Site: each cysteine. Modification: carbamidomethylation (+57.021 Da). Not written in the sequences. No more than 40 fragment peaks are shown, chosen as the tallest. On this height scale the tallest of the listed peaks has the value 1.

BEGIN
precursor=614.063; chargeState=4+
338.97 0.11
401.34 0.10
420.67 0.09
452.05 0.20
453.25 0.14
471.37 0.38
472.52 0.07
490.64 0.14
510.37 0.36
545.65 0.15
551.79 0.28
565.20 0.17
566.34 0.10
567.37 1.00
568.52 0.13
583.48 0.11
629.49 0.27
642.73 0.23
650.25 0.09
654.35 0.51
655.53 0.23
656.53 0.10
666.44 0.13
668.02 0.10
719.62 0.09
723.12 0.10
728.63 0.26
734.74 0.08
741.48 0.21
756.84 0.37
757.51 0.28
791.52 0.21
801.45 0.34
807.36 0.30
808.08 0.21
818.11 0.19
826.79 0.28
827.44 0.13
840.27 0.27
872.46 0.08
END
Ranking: {"EQVILSAVTGQADVGLAFSGGYDR": 0.90}
Modified residues: none | Formula: C107H169N29O37 | Explained intensity: 52% | Backbone bonds with an ion: 11 of 23 | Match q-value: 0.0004 | Protein: Ribosome-associated protein quality control protein P2 (rqcP2, P71020) | Organism: Bacillus subtilis | Residues the ladder does not order: E1-L5, S6-A7, Q11-G15, G21-R24
Ions assigned: 567.37 [y5], 654.35 [y6], 756.84 [y15^2], 510.37 [y4], 801.45 [y7], 807.36 [y16^2], 728.63 [y14^2], 655.53 [y6+i], 741.48 [b7], 791.52 [b16^2], 818.11 [b17-18^2], 568.52 [y5+i], 583.48 [b5], 401.34 [y7^2], 872.46 [y8], 734.74 [b15^2]

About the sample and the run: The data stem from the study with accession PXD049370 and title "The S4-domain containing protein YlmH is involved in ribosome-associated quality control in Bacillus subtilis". The sample was sourced from Bacillus subtilis subsp. subtilis str. 168. Conditions of this sample: strain: 168; material: cells; medium: LB; extract: anti-FLAG affinity pull-down, in-gel tryptic digest. Digestion protease: trypsin. Measurements were performed with Q Exactive Plus as the instrument. Expect fragment mass errors of up to 0.5 m/z.